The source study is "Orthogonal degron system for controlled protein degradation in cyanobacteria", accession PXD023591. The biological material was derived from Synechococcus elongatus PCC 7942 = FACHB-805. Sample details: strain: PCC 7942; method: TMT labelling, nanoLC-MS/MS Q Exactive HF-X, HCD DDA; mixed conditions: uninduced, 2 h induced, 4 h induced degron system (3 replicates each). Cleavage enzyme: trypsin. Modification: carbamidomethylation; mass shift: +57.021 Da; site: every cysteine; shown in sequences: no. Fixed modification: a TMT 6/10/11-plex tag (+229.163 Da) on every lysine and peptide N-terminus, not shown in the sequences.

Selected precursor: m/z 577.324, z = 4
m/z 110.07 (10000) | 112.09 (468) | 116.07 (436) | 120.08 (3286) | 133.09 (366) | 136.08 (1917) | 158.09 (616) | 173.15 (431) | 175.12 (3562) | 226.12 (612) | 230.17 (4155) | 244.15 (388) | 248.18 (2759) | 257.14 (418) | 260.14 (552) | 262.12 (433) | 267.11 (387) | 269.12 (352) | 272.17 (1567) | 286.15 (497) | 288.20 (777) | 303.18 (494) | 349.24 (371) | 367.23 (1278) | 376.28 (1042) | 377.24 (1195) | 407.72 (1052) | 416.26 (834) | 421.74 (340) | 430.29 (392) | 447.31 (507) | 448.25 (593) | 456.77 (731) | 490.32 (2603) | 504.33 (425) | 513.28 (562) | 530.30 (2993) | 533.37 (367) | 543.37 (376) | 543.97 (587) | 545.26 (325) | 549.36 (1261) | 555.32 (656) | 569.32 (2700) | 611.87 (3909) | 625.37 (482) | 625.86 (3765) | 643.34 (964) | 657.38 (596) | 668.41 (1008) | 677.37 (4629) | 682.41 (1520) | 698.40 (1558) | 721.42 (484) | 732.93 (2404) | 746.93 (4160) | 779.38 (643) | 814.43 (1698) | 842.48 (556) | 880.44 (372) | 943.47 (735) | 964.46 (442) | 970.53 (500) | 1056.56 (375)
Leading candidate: HFELRPAGIIEHFNLQR (confidence 99%)
Mods: only the fixed ones; Elemental formula: C103[13C]4H165N30[15N]O26; Share of listed intensity explained: 64%; Bond coverage: 12 of 16; From protein: S-adenosylmethionine synthase (metK, Q31KC6); Location: 354-370; Protein's organism: Synechococcus elongatus; Observed mass: 2305.267 Da; Order not shown by the fragments: F2-E3, L4-R5, P6-G8
Peak labels: 110.07 imm. H, 112.09 imm. R-NH3, 120.08 imm. F, 158.09 y1-NH3+, 175.12 y1+, 226.12 internal PAG, 230.17 intact tag, 257.14 y4-NH3++, 262.12 internal FN, 267.11 internal EH, 286.15 y2-NH3+, 303.18 y2+, 367.23 b1+, 407.72 y6++, 416.26 y3+, 448.25 b5-NH3++, 456.77 b5++, 513.28 y4-NH3+, 530.30 y4+, 543.97 b12+++, 555.32 y14+++, 569.32 b8++, 625.86 b9++, 643.34 b3+, 677.37 y5+, 682.41 b10++, 746.93 b11++, 814.43 y6+, 943.47 y7+, 970.53 y16++, 1056.56 y8+